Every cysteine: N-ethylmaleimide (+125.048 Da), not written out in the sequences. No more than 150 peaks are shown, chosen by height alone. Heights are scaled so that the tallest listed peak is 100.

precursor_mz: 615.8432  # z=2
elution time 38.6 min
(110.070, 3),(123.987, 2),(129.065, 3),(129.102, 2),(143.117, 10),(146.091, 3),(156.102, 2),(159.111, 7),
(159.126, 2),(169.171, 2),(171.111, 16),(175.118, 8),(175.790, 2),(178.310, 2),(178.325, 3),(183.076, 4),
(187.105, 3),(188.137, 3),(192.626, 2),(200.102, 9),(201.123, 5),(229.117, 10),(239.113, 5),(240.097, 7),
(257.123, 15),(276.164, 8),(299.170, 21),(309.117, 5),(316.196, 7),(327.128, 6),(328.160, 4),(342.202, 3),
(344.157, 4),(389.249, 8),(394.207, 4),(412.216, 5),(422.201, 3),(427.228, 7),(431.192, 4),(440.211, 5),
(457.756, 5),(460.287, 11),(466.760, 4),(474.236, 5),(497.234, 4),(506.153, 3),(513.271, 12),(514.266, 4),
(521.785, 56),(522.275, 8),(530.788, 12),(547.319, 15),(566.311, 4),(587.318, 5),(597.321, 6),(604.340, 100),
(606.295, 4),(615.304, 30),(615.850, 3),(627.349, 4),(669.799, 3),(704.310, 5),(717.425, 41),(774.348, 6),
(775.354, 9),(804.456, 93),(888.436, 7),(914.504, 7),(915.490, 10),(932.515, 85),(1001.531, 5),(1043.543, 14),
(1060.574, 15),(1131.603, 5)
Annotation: a2 143.117, b2 171.111, y1 175.118, AQ internal 200.102, SL internal 201.123, QQ internal 257.123, y2 276.164, b3 299.170, AQQ internal 328.160, QQS internal 344.157, y3 389.249, b4 427.228, y9-H2O^2+ 457.756, y4 460.287, y9^2+ 466.760, b5-NH3 497.234, b5 514.266, y10-H2O^2+ 521.785, y10-NH3^2+ 522.275, y10^2+ 530.788, y5 547.319, y11^2+ 566.311, y6-NH3 587.318, y6 604.340, b6 627.349, y7 717.425, y8 804.456, y9-H2O 914.504, y9-NH3 915.490, y9 932.515, y10-NH3 1043.543, y10 1060.574, y11 1131.603
Leading candidate: VAQQSLGSALTR
Confidence in the match: 0.99
Theoretical neutral mass: 1229.6728 Da
Backbone bonds with an ion: 11 of 11
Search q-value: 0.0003
Neutral mass: 1229.672 Da

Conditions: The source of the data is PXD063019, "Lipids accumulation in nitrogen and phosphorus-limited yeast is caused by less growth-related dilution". Species listed for the study: Yarrowia lipolytica and Rhodotorula toruloides. Proteins were proteolysed with trypsin. Note that fragmentation was by HCD.